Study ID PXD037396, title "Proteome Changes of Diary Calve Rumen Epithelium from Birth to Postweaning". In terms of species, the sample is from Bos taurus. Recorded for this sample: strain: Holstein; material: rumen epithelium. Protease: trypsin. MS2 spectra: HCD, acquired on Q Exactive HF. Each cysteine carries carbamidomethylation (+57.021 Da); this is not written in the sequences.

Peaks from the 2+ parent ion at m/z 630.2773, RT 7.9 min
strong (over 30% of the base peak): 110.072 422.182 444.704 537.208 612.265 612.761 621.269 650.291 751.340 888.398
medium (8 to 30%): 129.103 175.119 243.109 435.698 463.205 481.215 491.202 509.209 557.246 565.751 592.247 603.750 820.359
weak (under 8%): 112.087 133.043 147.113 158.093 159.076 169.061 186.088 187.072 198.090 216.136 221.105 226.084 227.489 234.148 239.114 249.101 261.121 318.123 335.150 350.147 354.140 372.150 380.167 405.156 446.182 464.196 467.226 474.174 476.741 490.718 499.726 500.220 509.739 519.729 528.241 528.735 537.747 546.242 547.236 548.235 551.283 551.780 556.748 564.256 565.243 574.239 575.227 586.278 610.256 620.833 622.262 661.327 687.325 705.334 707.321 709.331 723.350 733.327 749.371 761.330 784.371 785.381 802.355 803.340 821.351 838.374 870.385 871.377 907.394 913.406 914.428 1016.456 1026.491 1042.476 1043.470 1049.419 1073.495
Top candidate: EGGQHTLDSCR
Estimated confidence: 99%
Runners-up: none in contention
Modified residues: only the fixed ones
Intensity explained: 76%
Backbone bonds with an ion: 10 of 10
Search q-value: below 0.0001
From protein: Desmocollin-2 (DSC2, P33545)
Protein positions: 762-772
Neutral mass: 1258.540 Da
Residues the ladder does not order: none
Peaks accounted for: y1 at 175.119, y2 at 335.150, y3 at 422.182, y4 at 537.208, y5 at 650.291, y6 at 751.340, y7 at 888.398, y7^2 at 444.704, y8 at 1016.456, y10^2 at 565.751, b2 at 187.072, b4 at 372.150, b5 at 509.209, b6 at 610.256, b7 at 723.350, b8 at 838.374, b9^2 at 463.205, y1-17 at 158.093, y2-17 at 318.123, y3-17 at 405.156, y6-18 at 733.327, y7-18 at 870.385, y7-17 at 871.377, y7-18^2 at 435.698, y8-18^2 at 499.726, y8-17^2 at 500.220, y9-18^2 at 528.241, y9-17^2 at 528.735, y10-18^2 at 556.748, y10-17^2 at 557.246, b2-18 at 169.061, b3-18 at 226.084, b4-18 at 354.140, b5-18 at 491.202, b6-18 at 592.247, b7-18 at 705.334, b8-18 at 820.359, b8-17 at 821.351, b9-18 at 907.394, a2 at 159.076, a5 at 481.215, prec-18^2 at 621.269, internal GQ at 186.088, internal HT-18 at 221.105, internal HT at 239.114, internal GGQ at 243.109, internal GGQH at 380.167, internal HTLD at 467.226, imm(H) at 110.072, imm(R-17) at 112.087, imm(C(cam)) at 133.043